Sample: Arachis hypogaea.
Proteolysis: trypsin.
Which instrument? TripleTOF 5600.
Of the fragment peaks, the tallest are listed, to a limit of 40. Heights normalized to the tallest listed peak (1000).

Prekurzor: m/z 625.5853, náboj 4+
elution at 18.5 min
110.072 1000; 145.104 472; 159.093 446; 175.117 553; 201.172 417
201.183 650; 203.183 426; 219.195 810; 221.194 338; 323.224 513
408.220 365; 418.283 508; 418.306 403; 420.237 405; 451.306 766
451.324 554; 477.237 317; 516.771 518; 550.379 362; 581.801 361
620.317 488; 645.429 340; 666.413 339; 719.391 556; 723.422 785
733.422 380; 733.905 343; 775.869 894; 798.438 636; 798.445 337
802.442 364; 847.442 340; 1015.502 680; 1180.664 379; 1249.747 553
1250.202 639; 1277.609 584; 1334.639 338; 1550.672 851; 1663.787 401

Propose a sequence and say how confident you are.
- [iTRAQ8plex]-TGGTHGAEFDGTDLIGNTK[iTRAQ8plex], 99%

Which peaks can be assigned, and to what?
110.072 [imm(H)], 408.220 [b(6) 2+], 451.324 [y(1)], 581.801 [b(9) 2+], 666.413 [y(3)], 723.422 [y(4)], 733.905 [y(11)-H2O 2+], 775.869 [b(13) 2+], 1015.502 [b(8)], 1277.609 [b(10)], 1334.639 [b(11)], 1550.672 [b(13)], 1663.787 [b(14)]

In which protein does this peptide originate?
SEC1 family transport protein SLY1 (Ahy_B03g062164, A0A444ZT86), residues 331 to 349; it is shared, with other genes numbering 1.

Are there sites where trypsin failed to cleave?
Zero missed sites.

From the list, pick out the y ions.
y1, y3 and y4.

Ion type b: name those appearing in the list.
b6, b8, b9, b10, b11, b13 and b14.